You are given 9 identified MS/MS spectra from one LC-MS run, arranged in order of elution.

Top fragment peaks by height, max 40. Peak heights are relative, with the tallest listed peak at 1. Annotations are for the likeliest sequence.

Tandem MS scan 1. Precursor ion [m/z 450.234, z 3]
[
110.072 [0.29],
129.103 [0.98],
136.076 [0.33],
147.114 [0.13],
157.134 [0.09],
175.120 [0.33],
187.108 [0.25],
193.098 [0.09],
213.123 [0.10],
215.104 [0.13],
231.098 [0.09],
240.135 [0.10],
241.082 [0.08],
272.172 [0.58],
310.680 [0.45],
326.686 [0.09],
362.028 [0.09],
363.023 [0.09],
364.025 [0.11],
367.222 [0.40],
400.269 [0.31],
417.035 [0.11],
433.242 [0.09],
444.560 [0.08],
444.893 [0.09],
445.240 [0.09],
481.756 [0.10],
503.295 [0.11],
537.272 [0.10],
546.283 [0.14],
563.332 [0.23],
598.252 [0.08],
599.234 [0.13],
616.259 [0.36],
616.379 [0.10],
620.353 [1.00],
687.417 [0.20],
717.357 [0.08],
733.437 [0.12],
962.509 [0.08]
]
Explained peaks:
175.120	y1 +R
272.172	y2 +P
400.269	y3 +K
563.332	y4 +Y
620.353	y5 +G
310.680	y5^2
733.437	y6 +L
367.222	y6^2
962.509	y9 +GGN[Deamidated]
481.756	y9^2
546.283	y10^2 +E
616.259	b6
537.272	y10-H2O^2
240.135	b2-H2O
598.252	b6-H2O
599.234	b6-NH3
444.560	precursor-NH3^3
136.076	imm. Y
444.893	precursor-NH3^3+i
Sequence: KEEGGN[Deamidated]LGYKPR (very strong)
PTMs: deamidation on N6; Calculated monoisotopic mass: 1347.6783 Da; Explained intensity: 60%; From protein: Glutamine synthetase (glnA, Q0RFE4); Species: Frankia alni

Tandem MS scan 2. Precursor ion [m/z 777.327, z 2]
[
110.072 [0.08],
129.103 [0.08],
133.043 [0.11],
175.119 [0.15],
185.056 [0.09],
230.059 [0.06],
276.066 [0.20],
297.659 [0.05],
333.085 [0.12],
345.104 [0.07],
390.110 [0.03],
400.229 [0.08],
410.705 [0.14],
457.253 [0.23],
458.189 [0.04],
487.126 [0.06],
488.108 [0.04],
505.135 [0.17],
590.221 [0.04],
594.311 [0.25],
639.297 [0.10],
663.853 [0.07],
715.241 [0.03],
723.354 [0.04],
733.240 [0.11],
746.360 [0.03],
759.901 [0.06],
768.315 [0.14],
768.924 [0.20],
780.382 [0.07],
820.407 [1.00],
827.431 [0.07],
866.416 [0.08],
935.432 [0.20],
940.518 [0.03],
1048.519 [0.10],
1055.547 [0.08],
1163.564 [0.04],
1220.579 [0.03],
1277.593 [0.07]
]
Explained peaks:
175.119	y1 +R
400.229	y4 +GPA
457.253	y5 +G
594.311	y6 +H
723.354	y7 +E
820.407	y8 +P
410.705	y8^2
935.432	y9 +D
1048.519	y10 +L
1220.579	y12 +GD
1277.593	y13 +G
639.297	y13^2
276.066	b2 +C[Carbamidomethyl]D
333.085	b3 +G
390.110	b4 +G
505.135	b5 +D
733.240	b7 +LD
487.126	b5-H2O
715.241	b7-H2O
133.043	a1
768.315	precursor-NH3^2
345.104	internal DGGD
110.072	imm. H
Sequence: C[Carbamidomethyl]DGGDLDPEHGGPAR with an M+1 precursor (very strong)
PTMs: carbamidomethylation on C1; Calculated monoisotopic mass: 1551.6372 Da; Explained intensity: 75%; From protein: Oxidoreductase molybdopterin-binding domain-containing protein (FRAAL4914, Q0RG34); Species: Frankia alni

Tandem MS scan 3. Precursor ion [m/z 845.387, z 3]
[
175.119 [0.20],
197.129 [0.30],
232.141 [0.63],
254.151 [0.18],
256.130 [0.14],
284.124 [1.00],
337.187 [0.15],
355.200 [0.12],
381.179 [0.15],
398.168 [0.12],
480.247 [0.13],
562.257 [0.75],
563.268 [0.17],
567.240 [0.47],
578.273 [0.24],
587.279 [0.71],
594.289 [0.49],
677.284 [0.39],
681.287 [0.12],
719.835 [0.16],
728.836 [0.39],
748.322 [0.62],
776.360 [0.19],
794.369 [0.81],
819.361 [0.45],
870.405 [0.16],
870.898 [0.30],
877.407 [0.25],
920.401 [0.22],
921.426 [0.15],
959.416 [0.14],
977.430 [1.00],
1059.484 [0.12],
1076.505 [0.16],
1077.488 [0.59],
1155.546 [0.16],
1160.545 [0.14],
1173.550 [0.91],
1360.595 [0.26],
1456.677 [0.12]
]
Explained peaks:
175.119	y1 +R
232.141	y2 +G
562.257	y6
677.284	y7 +D
748.322	y8 +A
819.361	y9 +A
920.401	y10 +T
977.430	y11 +G
1076.505	y12 +V
1173.550	y13 +P
587.279	y13^2
1456.677	y16 +PGE
728.836	y16^2
870.405	y19^2 +PGE
794.369	b9
1077.488	b12 +PGE
1360.595	b15 +PGE
959.416	y11-H2O
1155.546	y13-H2O
578.273	y13-H2O^2
719.835	y16-H2O^2
776.360	b9-H2O
1059.484	b12-H2O
197.129	internal PV
254.151	internal PVG
284.124	internal PGE
355.200	internal PVGT
381.179	internal PGEP
480.247	internal PGEPV
567.240	internal PGEPGE
Sequence: AEPVGGPGEPGEPGEPVGTAADGSADGR with an M+1 precursor (strong)
PTMs: none; Calculated monoisotopic mass: 2532.1365 Da; Explained intensity: 85%; From protein: Calcineurin-like phosphoesterase domain-containing protein (FRAAL0505, Q0RTC1); Species: Frankia alni

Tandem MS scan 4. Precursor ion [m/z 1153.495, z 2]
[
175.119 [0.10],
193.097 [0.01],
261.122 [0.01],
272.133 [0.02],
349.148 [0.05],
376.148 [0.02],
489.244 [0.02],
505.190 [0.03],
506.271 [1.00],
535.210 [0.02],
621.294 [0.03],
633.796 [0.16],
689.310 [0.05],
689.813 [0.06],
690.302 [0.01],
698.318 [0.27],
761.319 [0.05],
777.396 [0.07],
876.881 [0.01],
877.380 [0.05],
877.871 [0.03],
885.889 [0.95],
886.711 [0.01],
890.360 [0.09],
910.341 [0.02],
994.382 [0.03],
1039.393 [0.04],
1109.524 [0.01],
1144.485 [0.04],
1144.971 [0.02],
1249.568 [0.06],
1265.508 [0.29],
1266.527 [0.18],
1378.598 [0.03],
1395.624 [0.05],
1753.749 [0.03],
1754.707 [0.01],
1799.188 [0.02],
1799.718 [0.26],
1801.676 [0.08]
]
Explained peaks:
175.119	y1 +R
506.271	y4 +PYA
621.294	y5 +D
777.396	y6 +R
633.796	y11^2
1395.624	y12 +E
698.318	y12^2
885.889	y15^2 +PYD
349.148	b3 +GYQ
535.210	b5 +AD
910.341	b8 +PYD
1039.393	b9 +E
1799.718	b16
489.244	y4-NH3
1249.568	y11-NH3
1378.598	y12-NH3
689.310	y12-H2O^2
689.813	y12-NH3^2
1753.749	y15-NH3
876.881	y15-H2O^2
877.380	y15-NH3^2
193.097	a2
1144.485	precursor-NH3^2
261.122	internal PY
272.133	internal DR
376.148	internal DPY
505.190	internal PYDE
Sequence: GYQADPYDEPGGYDRDPYAR with an M+1 precursor (strong)
PTMs: none; Calculated monoisotopic mass: 2303.9720 Da; Explained intensity: 81%; From protein: FHA domain-containing protein (FRAAL6520, Q0RBP1); Species: Frankia alni

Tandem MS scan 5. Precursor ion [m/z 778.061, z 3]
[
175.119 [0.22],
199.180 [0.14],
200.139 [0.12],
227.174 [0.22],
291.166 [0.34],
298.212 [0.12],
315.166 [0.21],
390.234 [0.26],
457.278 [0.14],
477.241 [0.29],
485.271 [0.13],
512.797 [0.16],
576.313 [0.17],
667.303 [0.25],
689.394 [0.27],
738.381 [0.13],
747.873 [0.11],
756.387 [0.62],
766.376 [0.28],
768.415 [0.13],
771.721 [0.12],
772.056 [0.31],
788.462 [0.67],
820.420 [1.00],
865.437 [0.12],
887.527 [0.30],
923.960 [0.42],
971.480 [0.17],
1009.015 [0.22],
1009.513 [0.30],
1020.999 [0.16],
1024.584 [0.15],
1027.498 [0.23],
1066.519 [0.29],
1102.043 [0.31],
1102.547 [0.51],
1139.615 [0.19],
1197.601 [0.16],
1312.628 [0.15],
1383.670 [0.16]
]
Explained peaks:
291.166	y3 +GSK
390.234	y4 +V
820.420	y8
923.960	y17^2
1009.015	y19^2 +GI
1066.519	y20^2 +D
1102.043	y21^2 +A
200.139	b2 +KA
315.166	b3 +D
485.271	b5 +GI
756.387	b14^2
971.480	b18^2
1020.999	b19^2 +V
747.873	b14-NH3^2
457.278	a5
771.721	precursor-H2O^3
772.056	precursor-NH3^3
1009.513	y19^2+i
1102.547	y21^2+i
Sequence: KADGISAFVVHRDDPGFEVGSK with an M+1 precursor (strong)
PTMs: none; Calculated monoisotopic mass: 2330.1655 Da; Explained intensity: 56%; From protein: Probable acyl-CoA dehydrogenase fadE25 (FRAAL1982, Q0RPA1); Species: Frankia alni

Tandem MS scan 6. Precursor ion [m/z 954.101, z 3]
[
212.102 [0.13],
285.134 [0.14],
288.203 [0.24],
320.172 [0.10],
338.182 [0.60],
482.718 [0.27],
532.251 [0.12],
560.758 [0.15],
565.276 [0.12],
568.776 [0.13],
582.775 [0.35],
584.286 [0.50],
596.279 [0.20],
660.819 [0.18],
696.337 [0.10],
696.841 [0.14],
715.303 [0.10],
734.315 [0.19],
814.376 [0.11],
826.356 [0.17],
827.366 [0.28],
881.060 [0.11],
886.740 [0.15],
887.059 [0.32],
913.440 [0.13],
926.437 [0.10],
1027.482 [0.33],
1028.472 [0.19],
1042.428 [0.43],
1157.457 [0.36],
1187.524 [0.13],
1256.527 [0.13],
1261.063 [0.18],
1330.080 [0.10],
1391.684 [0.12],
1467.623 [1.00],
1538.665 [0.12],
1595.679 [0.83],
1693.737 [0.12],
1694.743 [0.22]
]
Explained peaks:
565.276	y5
826.356	y7 +C[Carbamidomethyl]T
1042.428	y9 +SE
1157.457	y10 +D
1256.527	y11 +V
1467.623	y13 +PN
734.315	y13^2
1538.665	y14 +A
1595.679	y15 +G
1694.743	y16 +V
1187.524	y22^2
1261.063	y23^2 +F
338.182	b3 +TVH
715.303	b6 +FDD
814.376	b7 +V
913.440	b8 +V
1027.482	b9 +N
582.775	b10^2 +H
660.819	b12^2 +VG
1391.684	b13 +A
696.337	b13^2
320.172	b3-H2O
212.102	internal PN
285.134	internal HF
696.841	b13^2+i
827.366	y7+i
Sequence: TVHFDDVVNHVGAPNVDSEC[Carbamidomethyl]TGTTMR with an M+2 precursor (very strong)
PTMs: carbamidomethylation on C20; Calculated monoisotopic mass: 2857.2759 Da; Explained intensity: 71%; From protein: Phytanoyl-CoA dioxygenase family protein (FRAAL6244, Q0RCF8); Species: Frankia alni

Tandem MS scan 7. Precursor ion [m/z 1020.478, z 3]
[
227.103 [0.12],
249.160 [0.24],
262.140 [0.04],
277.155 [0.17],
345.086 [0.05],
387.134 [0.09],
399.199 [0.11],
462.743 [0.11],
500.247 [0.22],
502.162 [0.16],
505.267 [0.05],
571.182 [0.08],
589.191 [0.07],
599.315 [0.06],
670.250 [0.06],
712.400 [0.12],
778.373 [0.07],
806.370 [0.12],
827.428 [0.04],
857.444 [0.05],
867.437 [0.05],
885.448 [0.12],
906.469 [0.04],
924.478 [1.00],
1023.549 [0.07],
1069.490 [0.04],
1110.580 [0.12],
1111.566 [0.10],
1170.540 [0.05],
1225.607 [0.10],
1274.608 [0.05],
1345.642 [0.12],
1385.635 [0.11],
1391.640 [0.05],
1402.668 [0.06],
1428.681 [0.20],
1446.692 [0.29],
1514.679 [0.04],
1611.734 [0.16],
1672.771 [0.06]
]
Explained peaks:
262.140	y2 +DK
399.199	y3 +H
500.247	y4 +T
599.315	y5 +V
712.400	y6 +L
827.428	y7 +D
924.478	y8 +P
462.743	y8^2
1023.549	y9 +V
1110.580	y10 +S
1225.607	y11 +D
1385.635	y12 +C[Carbamidomethyl]
1514.679	y13 +E
1611.734	y14 +P
806.370	y14^2
277.155	b2 +LY
505.267	b4 +LD
885.448	b8
1274.608	b11 +PEY
1345.642	b12 +A
1446.692	b13 +T
906.469	y8-H2O
867.437	b8-H2O
1428.681	b13-H2O
249.160	a2
227.103	internal PE
387.134	internal PEC[Carbamidomethyl]
502.162	internal PEC[Carbamidomethyl]D
589.191	internal PEC[Carbamidomethyl]DS
Sequence: LYLDVGSHPEYATPEC[Carbamidomethyl]DSVPDLVTHDK with an M+2 precursor (very strong)
PTMs: carbamidomethylation on C16; Calculated monoisotopic mass: 3056.4073 Da; Explained intensity: 86%; From protein: Pup--protein ligase (pafA, Q0RLT2); Species: Frankia alni

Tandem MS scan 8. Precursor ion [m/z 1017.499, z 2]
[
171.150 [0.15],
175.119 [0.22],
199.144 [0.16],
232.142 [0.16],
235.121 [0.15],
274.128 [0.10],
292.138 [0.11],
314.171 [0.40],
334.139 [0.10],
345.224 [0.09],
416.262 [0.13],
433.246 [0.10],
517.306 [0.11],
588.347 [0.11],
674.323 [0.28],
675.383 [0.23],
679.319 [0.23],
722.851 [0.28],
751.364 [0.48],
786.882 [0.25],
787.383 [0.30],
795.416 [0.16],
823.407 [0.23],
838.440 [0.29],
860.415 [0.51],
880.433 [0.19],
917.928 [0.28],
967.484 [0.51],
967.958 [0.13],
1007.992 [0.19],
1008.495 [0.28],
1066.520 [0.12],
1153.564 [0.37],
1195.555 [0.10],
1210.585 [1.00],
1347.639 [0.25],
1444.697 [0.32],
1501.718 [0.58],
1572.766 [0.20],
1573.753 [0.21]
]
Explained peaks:
175.119	y1 +R
232.142	y2 +G
345.224	y3 +L
416.262	y4 +A
517.306	y5 +T
588.347	y6 +A
675.383	y7 +S
838.440	y8 +Y
967.484	y9 +E
1153.564	y10 +W
1210.585	y11 +G
1347.639	y12 +H
674.323	y12^2
1444.697	y13 +P
722.851	y13^2
1501.718	y14 +G
751.364	y14^2
1572.766	y15 +A
786.882	y15^2
860.415	y16^2 +F
917.928	y17^2 +D
199.144	b2 +VV
314.171	b3 +D
823.407	b8
880.433	b9 +G
1066.520	b10 +W
1195.555	b11 +E
171.150	a2
795.416	a8
1007.992	precursor-H2O^2
235.121	internal PH
292.138	internal GPH
334.139	internal DFA
787.383	y15^2+i
1008.495	precursor-H2O^2+i
Sequence: VVDFAGPHGWEYSATALGR with an M+1 precursor (very strong)
PTMs: none; Calculated monoisotopic mass: 2031.9803 Da; Explained intensity: 92%; From protein: Type 1 encapsulin shell protein (FRAAL4503, Q0RH88); Species: Frankia alni

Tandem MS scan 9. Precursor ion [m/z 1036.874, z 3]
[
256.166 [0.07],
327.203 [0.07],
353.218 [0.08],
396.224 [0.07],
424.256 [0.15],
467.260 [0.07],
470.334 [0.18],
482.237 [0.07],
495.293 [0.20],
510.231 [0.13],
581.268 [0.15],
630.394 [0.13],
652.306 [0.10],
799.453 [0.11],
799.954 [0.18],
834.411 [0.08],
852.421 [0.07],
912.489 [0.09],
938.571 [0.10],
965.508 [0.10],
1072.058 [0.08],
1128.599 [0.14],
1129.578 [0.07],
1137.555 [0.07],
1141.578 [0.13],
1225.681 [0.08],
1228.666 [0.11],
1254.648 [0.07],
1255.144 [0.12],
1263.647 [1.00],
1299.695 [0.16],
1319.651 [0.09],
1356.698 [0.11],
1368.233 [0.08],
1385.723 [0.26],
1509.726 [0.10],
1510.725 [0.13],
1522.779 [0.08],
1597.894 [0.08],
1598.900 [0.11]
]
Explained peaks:
470.334	y4
938.571	y9
1225.681	y12 +DTA
1597.894	y15 +PFK
799.453	y15^2
510.231	b5
581.268	b6 +A
652.306	b7 +A
852.421	b9 +TV
965.508	b10 +I
1137.555	b12 +GD
1509.726	b16
834.411	b9-H2O
1319.651	b14-H2O
482.237	a5
799.954	y15^2+i
1510.725	b16+i
1598.900	y15+i
Sequence: GSEVHAATVIGDTVGDPFKDTAGPSINPLLK with an M+2 precursor (strong)
PTMs: none; Calculated monoisotopic mass: 3105.5982 Da; Explained intensity: 37%; From protein: K(+)-insensitive pyrophosphate-energized proton pump (hppA, Q0RBI5); Species: Frankia alni

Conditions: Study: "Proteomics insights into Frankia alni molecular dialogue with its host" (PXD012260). Sample organism: Frankia alni ACN14a. Sample details: strain: ACN14a. The digesting enzyme was trypsin. Measurements were performed with Q Exactive as the instrument.